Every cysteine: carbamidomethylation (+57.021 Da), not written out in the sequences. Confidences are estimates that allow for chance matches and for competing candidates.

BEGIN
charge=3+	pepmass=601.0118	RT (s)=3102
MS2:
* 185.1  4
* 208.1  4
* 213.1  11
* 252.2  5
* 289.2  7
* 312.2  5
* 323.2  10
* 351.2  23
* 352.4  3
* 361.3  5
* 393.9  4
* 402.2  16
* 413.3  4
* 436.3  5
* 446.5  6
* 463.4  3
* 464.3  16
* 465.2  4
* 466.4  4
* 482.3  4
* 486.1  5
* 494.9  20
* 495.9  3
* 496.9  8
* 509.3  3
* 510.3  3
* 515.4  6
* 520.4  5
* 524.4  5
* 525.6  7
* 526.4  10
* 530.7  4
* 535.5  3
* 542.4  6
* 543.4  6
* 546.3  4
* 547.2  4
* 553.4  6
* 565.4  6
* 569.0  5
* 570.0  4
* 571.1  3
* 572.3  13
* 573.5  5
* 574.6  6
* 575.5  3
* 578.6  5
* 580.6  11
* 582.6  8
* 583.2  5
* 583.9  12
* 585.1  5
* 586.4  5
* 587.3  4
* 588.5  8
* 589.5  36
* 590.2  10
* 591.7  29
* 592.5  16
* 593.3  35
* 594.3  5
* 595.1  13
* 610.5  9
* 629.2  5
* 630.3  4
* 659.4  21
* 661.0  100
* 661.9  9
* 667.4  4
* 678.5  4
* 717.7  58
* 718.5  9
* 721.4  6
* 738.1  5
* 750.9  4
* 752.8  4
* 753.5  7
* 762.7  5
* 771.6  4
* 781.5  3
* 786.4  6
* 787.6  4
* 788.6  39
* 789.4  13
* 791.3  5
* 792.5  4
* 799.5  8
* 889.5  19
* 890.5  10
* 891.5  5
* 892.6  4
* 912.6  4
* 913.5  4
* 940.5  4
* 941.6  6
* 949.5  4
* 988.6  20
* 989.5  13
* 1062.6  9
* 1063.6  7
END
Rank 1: QPAALTNLTGIKPTYGR (70%); else QPAALTNLTGLKPTYGR (25%)
Neutral mass: 1800.014 Da
Assignments for the first candidate: 661.0 (y12^2), 717.7 (y13^2), 788.6 (y15^2), 593.3 (y5), 351.2 (b4-NH3), 464.3 (b5-NH3), 595.1 (prec-H2O^3), 610.5 (y11^2), 1062.6 (b11-H2O), 496.9 (y9^2), 1063.6 (b11-H2O 13C), 721.4 (y6), 594.3 (y5 13C), 465.2 (b5-NH3 13C)

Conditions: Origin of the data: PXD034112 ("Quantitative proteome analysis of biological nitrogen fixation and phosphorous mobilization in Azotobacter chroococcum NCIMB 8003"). Conditions of this sample: organism: Azotobacter chroococcum; strain: NCIMB 8003; material: cells. The proteins were cleaved with trypsin. MS instrument: Orbitrap Fusion | fragmentation: CID. Fragment masses are of low resolution, good to about 0.5 m/z.